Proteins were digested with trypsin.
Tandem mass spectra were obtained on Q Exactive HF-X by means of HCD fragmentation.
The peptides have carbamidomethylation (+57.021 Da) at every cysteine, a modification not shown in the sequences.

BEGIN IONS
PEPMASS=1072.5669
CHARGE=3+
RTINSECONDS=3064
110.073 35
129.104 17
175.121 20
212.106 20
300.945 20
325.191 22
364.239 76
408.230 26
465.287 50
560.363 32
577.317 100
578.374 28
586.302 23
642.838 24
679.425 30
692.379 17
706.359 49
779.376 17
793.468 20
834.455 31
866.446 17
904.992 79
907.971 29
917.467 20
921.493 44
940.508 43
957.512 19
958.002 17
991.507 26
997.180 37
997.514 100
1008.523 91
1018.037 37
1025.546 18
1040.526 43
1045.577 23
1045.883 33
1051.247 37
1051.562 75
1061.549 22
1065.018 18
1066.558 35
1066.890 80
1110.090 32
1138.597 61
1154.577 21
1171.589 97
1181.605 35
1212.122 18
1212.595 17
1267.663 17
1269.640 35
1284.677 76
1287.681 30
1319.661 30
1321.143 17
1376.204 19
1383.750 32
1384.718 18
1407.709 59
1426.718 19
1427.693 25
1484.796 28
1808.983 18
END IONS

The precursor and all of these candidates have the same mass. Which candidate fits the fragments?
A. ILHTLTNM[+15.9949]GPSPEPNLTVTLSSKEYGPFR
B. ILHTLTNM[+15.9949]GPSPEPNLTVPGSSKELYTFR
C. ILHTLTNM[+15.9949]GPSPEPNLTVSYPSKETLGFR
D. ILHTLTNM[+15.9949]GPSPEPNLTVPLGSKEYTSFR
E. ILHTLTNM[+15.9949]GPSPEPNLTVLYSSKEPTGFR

Final answer: E, ILHTLTNM[+15.9949]GPSPEPNLTVLYSSKEPTGFR. b and y ions matched in the spectrum: 26 for A, 27 for B, 26 for C, 26 for D and 33 for E.

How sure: firm, 99%
Marked peaks: 175.121 = y1 | 577.317 = y5 | 706.359 = y6 | 834.455 = y7 | 921.493 = y8 | 1008.523 = y9 | 1171.589 = y10 | 586.302 = y10²⁺ | 1284.677 = y11 | 642.838 = y11²⁺ | 1383.750 = y12 | 692.379 = y12²⁺ | 1484.796 = y13 | 1808.983 = y16 | 904.992 = y16²⁺ | 1018.037 = y18²⁺ | 1061.549 = y19²⁺ | 1110.090 = y20²⁺ | 1138.597 = y21²⁺ | 1212.122 = y22²⁺ | 1319.661 = y24²⁺ | 1376.204 = y25²⁺ | 1426.718 = y26²⁺ | 997.180 = y27³⁺ | 364.239 = b3 | 465.287 = b4 | 578.374 = b5 | 679.425 = b6 | 793.468 = b7 | 940.508 = b8 | 997.514 = b9 | 1181.605 = b11 | 1407.709 = b13 | 866.446 = b16²⁺ | 991.507 = y9-NH3 | 1154.577 = y10-NH3 | 1267.663 = y11-NH3 | 560.363 = b5-H2O | 907.971 = b17-H2O²⁺ | 957.512 = b18-H2O²⁺ | 958.002 = b18-NH3²⁺ | 1066.558 = precursor-H2O³⁺ | 1066.890 = precursor-NH3³⁺ | 212.106 = internal PN | 325.191 = internal PNL | 110.073 = imm. H